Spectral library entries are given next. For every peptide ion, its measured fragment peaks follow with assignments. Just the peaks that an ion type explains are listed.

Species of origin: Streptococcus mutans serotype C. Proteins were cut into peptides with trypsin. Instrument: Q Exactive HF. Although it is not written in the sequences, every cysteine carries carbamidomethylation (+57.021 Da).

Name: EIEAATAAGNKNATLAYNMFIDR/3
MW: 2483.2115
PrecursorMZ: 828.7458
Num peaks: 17
175.119 49 y1
201.087 18 internal-EA
215.139 100 a2
225.122 22 b2-H2O
243.135 18 b2
354.167 32 b3-H2O
372.180 17 b3
425.202 29 b4-H2O
550.299 26 y4
681.338 20 y5
795.386 43 y6
958.444 77 y7
1029.480 82 y8
1142.568 42 y9
1243.618 39 y10
1314.650 32 y11
1428.693 37 y12
Assignment confidence: 99%

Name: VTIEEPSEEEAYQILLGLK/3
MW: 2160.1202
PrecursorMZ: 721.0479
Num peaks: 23
159.113 41 y3 2+
173.129 53 a2
187.143 22 internal-TI-CO
201.123 57 b2
215.139 20 internal-TI
241.083 21 internal-EE-H2O
259.092 47 internal-EE
292.129 61 internal-YQ
296.197 21 b3-H2O
317.218 82 y3
363.167 16 internal-AYQ
430.301 78 y4
443.178 27 internal-EEPS
543.385 100 y5
572.218 49 internal-PSEEE
643.257 24 internal-PSEEEA
656.471 97 y6
767.498 23 y7-NH3
784.532 77 y7
885.405 16 b8
947.601 86 y8
1018.621 48 y9
1147.660 18 y10
Assignment confidence: 99%

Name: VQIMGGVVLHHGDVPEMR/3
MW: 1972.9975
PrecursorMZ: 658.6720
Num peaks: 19
169.135 8 internal-VP-CO
175.119 18 y1
197.128 8 internal-VP
200.139 8 a2
211.107 34 b2-NH3
228.134 100 b2
306.158 41 y2
341.220 18 b3
345.160 6 internal-MGGV
532.255 25 y4
539.242 7 y9 2+
631.319 52 y5
751.880 18 y14 2+
803.366 40 y7
817.396 27 y15 2+
873.942 27 y16 2+
940.427 66 y8
1077.495 50 y9
1190.561 19 y10
Assignment confidence: 99%